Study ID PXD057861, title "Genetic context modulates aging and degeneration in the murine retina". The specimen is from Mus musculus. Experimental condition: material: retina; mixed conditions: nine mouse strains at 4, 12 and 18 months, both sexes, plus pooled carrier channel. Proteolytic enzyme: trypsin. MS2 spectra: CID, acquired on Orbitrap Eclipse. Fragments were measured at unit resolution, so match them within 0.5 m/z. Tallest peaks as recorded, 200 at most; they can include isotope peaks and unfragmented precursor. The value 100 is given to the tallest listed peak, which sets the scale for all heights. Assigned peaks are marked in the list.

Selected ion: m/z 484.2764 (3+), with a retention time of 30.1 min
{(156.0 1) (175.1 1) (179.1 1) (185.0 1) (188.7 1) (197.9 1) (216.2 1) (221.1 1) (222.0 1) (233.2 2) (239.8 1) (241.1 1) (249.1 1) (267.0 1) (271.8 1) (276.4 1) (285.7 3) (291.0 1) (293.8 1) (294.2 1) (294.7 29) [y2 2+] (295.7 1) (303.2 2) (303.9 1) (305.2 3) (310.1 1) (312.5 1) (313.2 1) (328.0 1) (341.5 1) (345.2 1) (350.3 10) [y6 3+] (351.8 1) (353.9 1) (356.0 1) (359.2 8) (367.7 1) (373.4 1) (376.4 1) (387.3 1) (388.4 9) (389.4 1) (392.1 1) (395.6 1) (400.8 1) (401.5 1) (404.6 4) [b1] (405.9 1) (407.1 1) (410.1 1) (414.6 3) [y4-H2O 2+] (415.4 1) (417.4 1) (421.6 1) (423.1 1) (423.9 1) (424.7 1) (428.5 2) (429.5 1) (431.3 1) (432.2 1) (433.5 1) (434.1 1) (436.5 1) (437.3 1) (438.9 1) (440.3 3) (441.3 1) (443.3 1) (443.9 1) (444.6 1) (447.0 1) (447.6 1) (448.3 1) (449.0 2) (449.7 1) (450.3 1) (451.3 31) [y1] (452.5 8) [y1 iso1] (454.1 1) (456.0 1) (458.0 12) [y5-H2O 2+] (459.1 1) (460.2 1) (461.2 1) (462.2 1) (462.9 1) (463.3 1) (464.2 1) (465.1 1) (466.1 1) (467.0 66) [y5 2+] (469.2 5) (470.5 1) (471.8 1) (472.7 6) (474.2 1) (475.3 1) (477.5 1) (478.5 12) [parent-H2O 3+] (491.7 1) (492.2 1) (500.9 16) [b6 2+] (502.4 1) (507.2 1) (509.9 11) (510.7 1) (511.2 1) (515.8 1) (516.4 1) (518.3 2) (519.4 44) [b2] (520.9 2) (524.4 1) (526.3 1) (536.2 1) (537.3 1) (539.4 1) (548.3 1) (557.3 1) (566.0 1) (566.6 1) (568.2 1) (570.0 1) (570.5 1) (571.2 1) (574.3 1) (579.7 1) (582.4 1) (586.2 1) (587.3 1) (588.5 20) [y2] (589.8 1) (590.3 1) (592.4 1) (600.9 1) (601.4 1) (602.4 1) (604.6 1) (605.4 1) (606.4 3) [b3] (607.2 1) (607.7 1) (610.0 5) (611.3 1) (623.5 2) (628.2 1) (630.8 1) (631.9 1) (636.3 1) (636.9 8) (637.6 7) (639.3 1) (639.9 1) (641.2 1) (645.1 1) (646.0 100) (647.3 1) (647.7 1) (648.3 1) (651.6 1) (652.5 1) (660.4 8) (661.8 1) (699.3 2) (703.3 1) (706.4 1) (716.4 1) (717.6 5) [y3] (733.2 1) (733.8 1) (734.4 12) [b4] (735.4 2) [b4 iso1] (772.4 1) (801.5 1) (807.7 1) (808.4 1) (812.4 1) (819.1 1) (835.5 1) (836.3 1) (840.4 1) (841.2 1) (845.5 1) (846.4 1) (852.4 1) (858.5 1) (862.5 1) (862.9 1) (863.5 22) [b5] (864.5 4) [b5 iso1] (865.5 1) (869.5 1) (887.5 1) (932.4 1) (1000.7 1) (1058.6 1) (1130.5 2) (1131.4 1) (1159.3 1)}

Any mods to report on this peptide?
Yes. Modification(s): a TMTpro tag on the N-terminus and a TMTpro tag on K7.

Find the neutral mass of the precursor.
A neutral mass of 1449.807 Da follows from (m/z − 1.00728) × 3.

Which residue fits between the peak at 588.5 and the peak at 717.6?
Subtraction gives 129.1, which matches the residue mass of glutamate (E) (129.0).

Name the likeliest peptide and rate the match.
1. [TMTpro]-VDSQEHK[TMTpro] (0.99)

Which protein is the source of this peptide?
Beta-crystallin B2 (Crybb2, P62696), residues 102 to 108.

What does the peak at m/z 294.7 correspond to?
The ion y2 2+ gives the peak at m/z 294.7; it corresponds to the last 2 residues (HK), charge 2+.

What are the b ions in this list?
b1, b2, b3, b4, b5 and b6.

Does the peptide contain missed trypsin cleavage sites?
Count: 0.